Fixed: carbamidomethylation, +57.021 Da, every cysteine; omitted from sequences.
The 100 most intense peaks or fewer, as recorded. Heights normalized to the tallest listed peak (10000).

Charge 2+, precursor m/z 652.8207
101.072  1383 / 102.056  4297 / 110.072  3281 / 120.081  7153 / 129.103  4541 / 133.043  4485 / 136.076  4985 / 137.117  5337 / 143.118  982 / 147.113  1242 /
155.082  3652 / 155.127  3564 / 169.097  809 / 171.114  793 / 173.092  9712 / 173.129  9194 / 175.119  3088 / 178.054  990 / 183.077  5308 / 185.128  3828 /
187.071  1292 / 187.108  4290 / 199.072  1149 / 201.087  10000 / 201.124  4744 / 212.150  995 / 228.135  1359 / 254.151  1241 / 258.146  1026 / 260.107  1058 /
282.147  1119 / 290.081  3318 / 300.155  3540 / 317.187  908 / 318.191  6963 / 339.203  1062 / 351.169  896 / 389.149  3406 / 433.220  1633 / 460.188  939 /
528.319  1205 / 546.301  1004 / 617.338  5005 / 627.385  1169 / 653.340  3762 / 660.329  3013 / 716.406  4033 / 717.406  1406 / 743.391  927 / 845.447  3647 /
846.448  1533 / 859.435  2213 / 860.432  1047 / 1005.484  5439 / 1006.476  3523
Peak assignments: a1 102.056, Imm-C(cam) 133.043, Imm-Y 136.076, y1-H2O 137.117, int(AV-CO) 143.118, y1 155.127, int(AV) 171.114, a2 173.092, b2-H2O 183.077, int(AL) 185.128, b2 201.087, int(VC) 260.107, b3-H2O 282.147, int(CE) 290.081, b3 300.155, y2 318.191, int(VCE) 389.149, y3 433.220, b4 460.188, y4 546.301, y5 617.338, y6 716.406, y6 13C 717.406, y7 845.447, y7 13C 846.448, y8 1005.484
Best match: EAVCEVALDYK(+8)
ID confidence: very high, 99%
Lower-ranked matches: -
PTMs: a heavy SILAC label on K11
Formula: C50[13C]6H89N11[15N]2O20S
Calculated monoisotopic mass: 1303.6210 Da
Precursor mass error: +4.5 ppm
Intensity explained: 58%
Backbone bonds with an ion: 9 of 10
Source protein: Spectrin beta chain, non-erythrocytic 1 (SPTBN1, Q01082)
Observed mass: 1303.627 Da
Order taken from the database: E1-A2

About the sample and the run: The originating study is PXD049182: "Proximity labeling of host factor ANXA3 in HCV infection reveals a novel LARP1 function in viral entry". Sample details: organism: Homo sapiens; hepatitis C virus; strain: Huh7.5; material: cell lysate streptavidin pull-down; extract: biotinylated proteins, streptavidin enrichment, in-gel trypsin digest. The digesting enzyme was trypsin. Fragmentation: HCD; instrument: Q Exactive.